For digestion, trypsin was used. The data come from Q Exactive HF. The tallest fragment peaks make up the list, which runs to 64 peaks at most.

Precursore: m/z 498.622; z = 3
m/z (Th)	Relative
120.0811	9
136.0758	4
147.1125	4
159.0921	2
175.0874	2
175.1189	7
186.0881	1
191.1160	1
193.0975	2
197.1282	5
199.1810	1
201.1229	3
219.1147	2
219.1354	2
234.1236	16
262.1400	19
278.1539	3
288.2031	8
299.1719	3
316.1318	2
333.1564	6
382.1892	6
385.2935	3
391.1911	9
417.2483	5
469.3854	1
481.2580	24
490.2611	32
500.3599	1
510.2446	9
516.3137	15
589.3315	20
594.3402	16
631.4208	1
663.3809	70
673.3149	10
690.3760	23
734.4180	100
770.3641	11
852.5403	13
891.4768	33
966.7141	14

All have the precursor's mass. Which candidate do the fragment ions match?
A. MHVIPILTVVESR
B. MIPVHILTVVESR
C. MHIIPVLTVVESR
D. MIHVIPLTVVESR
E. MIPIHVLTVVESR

MIHVIPLTVVESR, labeled D.

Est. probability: 0.99
Peak identities:
* 175.1189 = y1
* 382.1892 = b3
* 391.1911 = y3
* 417.2483 = y11 3+
* 481.2580 = b4
* 490.2611 = y4
* 589.3315 = y5
* 594.3402 = b5
* 690.3760 = y6
Likely also present: NFAFVELR, 2+, precursor 498.27. Ions: y2 288.2031, b3 333.1564, y4 516.3137, y5 663.3809, y6 734.4180